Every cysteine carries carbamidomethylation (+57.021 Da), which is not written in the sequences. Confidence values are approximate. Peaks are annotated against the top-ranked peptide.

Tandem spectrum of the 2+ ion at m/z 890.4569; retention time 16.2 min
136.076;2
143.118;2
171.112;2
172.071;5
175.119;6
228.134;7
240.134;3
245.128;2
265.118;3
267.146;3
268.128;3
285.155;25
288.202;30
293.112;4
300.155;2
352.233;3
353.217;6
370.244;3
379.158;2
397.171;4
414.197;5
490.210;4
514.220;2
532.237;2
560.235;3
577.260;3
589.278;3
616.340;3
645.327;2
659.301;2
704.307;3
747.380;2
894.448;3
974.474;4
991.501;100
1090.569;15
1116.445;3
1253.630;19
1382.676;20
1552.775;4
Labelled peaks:
* 175.12 = y1
* 288.20 = y2
* 616.34 = y5
* 747.38 = y6
* 894.45 = y7
* 991.50 = y8
* 1090.57 = y9
* 1253.63 = y10
* 1382.68 = y11
* 1552.78 = y13
* 228.13 = b2
* 285.16 = b3
* 974.47 = y8-17
* 267.15 = b3-18
* 268.13 = b3-17
* 143.12 = int GI-28
* 171.11 = int GI
* 172.07 = int NG
* 245.13 = int PF
* 265.12 = int EY-28
* 293.11 = int EY
* 300.16 = int GIE
* 414.20 = int NGIE
* 490.21 = int PFMN
* 589.28 = int PFMNV
* 704.31 = int PFMNVD
* 136.08 = Imm-Y
Match: INGIEYVPFMNVDLR (very high)
PTMs: none
Error: -1.8 ppm
Observed mass: 1778.899 Da

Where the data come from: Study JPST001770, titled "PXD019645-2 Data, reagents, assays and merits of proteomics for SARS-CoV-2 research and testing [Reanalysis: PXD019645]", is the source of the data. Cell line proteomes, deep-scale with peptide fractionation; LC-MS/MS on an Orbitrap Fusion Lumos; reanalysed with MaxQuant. Proteins were digested with trypsin. Instrument of acquisition: Orbitrap Fusion Lumos.